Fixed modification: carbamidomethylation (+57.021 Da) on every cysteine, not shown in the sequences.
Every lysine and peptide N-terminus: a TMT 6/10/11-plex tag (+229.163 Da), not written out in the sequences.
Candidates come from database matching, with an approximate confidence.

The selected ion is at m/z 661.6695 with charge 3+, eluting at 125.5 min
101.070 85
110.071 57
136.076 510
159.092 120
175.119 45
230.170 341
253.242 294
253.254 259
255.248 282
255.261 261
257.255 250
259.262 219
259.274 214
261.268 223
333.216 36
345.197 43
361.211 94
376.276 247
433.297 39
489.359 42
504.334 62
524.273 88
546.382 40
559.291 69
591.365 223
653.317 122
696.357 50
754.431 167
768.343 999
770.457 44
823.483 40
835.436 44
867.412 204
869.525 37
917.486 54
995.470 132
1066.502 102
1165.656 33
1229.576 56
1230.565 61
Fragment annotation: y(1) +K at 376.28 | y(2) +Q at 504.33 | y(3) +S at 591.37 | y(4) +Y at 754.43 | y(5) +Y at 917.49 | b(1) +M at 361.21 | b(2) +Y at 524.27 | b(3) +E at 653.32 | b(4) +D at 768.34 | b(5) +V at 867.41 | b(6) +Q at 995.47 | b(7) +A at 1066.50 | b(8) +Y at 1229.58 | a(1) at 333.22 | imm Q at 101.07 | imm Y at 136.08 | tag ion at 230.17
Candidate peptides: {"MYEDVQAYYSQK": "99%"}
Chemical formula: C84[13C]8H137N17[15N]2O27S; Share of listed intensity explained: 56%; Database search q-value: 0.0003; Observed mass: 1981.987 Da

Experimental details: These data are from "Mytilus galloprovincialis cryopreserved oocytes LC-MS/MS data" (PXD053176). Sample origin: Mytilus galloprovincialis. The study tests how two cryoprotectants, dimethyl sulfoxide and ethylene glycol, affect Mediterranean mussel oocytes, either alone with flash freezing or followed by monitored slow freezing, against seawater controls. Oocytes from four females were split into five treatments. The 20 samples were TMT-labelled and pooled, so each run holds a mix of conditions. Conditions of this sample: material: oocytes; multiplexed conditions: seawater control, DMSO 1.5 M, ethylene glycol 1.5 M, each cryoprotectant with flash freezing or monitored slow freezing; fraction: 4. Protease used: trypsin. The mass spectrometer used for acquisition was LTQ Orbitrap Elite.